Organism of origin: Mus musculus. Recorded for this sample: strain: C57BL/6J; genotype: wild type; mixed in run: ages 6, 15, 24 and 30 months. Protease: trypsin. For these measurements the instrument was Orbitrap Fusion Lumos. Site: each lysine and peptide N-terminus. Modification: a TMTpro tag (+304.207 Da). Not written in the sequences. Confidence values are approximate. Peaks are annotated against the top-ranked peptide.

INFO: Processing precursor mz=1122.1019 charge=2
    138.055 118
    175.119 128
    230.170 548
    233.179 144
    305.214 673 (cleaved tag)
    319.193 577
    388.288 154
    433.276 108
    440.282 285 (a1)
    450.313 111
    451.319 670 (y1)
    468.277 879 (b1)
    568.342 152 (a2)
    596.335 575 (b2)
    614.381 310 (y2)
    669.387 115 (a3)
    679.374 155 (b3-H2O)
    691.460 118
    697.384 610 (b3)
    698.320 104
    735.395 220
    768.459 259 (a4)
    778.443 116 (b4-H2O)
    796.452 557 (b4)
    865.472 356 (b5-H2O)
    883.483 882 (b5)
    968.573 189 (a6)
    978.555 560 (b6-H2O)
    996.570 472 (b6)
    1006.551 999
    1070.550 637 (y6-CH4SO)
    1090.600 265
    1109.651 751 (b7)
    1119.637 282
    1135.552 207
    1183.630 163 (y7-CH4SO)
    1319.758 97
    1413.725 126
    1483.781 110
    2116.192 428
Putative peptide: YQTVSILPM(ox)EM(ox)YK (0.99)
Modified residues: oxidation on M9 and oxidation on M11
Elemental formula: C89[13C]14H165N17[15N]4O29S2
Calculated mass: 2242.1875 Da
Error: +0.8 ppm
Intensity explained: 66%
Cleavages seen: 9 of 12
Protein match: Disabled homolog 2-interacting protein (Dab2ip, Q3UHC7)
Residues: 334-346
Organism: Mus musculus
Order taken from the database: P8-M11